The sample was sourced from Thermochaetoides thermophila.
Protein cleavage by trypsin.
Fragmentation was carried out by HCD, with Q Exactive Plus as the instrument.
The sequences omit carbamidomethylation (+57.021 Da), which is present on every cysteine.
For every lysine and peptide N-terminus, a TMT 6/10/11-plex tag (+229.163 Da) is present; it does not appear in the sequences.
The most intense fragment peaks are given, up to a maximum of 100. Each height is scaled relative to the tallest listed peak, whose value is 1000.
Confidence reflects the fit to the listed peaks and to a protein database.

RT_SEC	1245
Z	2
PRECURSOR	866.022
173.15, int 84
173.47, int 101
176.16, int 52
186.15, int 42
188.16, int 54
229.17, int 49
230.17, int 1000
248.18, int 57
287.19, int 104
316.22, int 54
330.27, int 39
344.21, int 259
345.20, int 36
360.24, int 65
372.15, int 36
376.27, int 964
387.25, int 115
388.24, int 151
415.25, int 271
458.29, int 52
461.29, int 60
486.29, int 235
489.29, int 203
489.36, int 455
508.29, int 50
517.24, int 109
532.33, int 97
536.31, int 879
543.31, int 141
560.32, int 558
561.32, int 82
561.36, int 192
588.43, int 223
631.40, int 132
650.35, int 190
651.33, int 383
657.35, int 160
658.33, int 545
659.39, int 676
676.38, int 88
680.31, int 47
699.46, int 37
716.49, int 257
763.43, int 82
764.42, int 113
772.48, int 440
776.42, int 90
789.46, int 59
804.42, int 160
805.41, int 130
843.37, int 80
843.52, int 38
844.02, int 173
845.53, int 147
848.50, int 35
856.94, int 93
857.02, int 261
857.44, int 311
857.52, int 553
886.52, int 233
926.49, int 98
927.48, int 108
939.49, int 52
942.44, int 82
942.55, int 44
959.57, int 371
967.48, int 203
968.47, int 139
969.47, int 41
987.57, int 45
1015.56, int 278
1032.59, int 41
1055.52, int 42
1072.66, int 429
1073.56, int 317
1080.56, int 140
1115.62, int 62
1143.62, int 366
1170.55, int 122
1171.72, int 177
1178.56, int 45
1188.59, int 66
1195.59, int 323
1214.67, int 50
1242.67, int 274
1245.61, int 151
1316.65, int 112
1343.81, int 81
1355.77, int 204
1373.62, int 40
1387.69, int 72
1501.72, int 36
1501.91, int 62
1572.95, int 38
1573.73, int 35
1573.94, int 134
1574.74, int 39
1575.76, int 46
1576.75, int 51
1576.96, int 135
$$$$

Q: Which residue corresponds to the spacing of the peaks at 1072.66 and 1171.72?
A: The step is 99.06; valine (V) has residue mass 99.07 and matches it.

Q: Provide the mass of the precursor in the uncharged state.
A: 1730.029 Da, found by subtracting 1.00728 from the m/z and multiplying the difference by 2.

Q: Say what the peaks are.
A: 376.27 -> y1 +K | 489.36 -> y2 +I | 588.43 -> y3 +V | 716.49 -> y4 +Q | 845.53 -> y5 +E | 959.57 -> y6 +N | 1072.66 -> y7 +L | 1171.72 -> y8 +V | 1343.81 -> y10 +TA | 287.19 -> b1 +G | 388.24 -> b2 +T | 489.29 -> b3 +T | 560.32 -> b4 +A | 659.39 -> b5 +V | 772.48 -> b6 +L | 886.52 -> b7 +N | 1015.56 -> b8 +E | 1143.62 -> b9 +Q | 1355.77 -> b11 +VI | 699.46 -> y4-17 | 942.55 -> y6-17 | 360.24 -> a2 | 461.29 -> a3 | 532.33 -> a4 | 631.40 -> a5 | 987.57 -> a8 | 1115.62 -> a9 | 857.02 -> precursor-18(2+) | 857.52 -> precursor-17(2+) | 372.15 -> internal-NEQ | 230.17 -> whole tag

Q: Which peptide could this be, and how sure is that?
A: GTTAVLNEQVIK
Conf.: 0.99
Next best: none close

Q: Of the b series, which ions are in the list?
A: b1, b2, b3, b4, b5, b6, b7, b8, b9 and b11.

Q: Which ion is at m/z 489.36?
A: The signal at m/z 489.36 corresponds to y2, namely the last 2 residues (IK), charge 1+.

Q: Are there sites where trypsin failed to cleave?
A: Zero.